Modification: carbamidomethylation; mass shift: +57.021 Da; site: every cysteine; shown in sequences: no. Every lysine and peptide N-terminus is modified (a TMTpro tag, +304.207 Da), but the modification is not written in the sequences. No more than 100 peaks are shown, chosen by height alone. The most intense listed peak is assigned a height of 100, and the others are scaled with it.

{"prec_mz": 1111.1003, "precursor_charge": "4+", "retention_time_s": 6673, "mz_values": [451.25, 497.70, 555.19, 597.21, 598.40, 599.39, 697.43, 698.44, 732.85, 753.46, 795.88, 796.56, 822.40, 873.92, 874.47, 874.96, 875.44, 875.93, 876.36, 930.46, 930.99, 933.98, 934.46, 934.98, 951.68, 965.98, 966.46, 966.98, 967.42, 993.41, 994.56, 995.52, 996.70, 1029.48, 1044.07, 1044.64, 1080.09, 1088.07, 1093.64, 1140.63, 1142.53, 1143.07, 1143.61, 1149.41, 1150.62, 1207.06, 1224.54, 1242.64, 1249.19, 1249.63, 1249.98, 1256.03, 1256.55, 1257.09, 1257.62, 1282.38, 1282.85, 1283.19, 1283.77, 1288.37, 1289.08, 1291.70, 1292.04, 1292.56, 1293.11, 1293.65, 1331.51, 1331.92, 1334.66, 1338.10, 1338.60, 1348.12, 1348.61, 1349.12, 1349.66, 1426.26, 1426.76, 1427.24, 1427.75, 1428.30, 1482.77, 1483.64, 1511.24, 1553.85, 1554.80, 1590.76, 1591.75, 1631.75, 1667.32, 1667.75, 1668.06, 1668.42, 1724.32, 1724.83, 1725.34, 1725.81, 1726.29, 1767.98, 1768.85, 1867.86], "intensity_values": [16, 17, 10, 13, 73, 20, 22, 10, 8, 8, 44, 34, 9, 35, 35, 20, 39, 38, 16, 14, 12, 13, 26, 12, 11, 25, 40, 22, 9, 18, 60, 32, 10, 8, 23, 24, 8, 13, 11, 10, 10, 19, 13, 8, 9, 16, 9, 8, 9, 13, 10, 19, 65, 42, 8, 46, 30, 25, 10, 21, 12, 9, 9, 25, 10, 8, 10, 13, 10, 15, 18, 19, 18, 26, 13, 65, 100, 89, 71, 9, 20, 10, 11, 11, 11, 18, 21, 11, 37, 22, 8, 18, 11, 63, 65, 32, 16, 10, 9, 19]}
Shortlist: {"TTGTPLTYETLATLVEQCAGVALRPAELADPEAVFK": 0.99}
Explained intensity: 39%
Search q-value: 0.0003
Organism: Streptomyces formicae
Precursor neutral mass: 4440.372 Da
Identified fragments:
- 451.25: y1+
- 598.40: y2+
- 697.43: y3+
- 994.56: y6+
- 1590.76: y12+
- 795.88: y12++
- 873.92: y13++
- 1044.07: y17++
- 1080.09: y18++
- 1288.37: y21++
- 1338.10: y22++
- 875.44: b6+
- 1482.77: b11+
- 1553.85: b12+
- 1767.98: b14+
- 1143.07: b18++
- 1256.55: b21++
- 1292.04: b22++
- 1348.12: b23++
- 1426.76: b24++
- 1631.75: b28++
- 1667.32: b29++
- 1724.83: b30++
- 1282.85: b22-H2O++
- 599.39: y2+ iso1
- 698.44: y3+ iso1
- 995.52: y6+ iso1
- 1483.64: b11+ iso1
- 1554.80: b12+ iso1
- 1591.75: y12+ iso1
- 1768.85: b14+ iso1

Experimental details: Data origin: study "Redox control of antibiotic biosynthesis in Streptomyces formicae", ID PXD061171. The sample is from Streptomyces formicae. Sample details: material: whole-cell biomass; medium: SFM agar; time: 5 days growth. Proteins were subjected to digestion with trypsin. Spectra from Orbitrap Eclipse, fragmentation method CID. The fragment scans are low resolution (about ±0.5 m/z).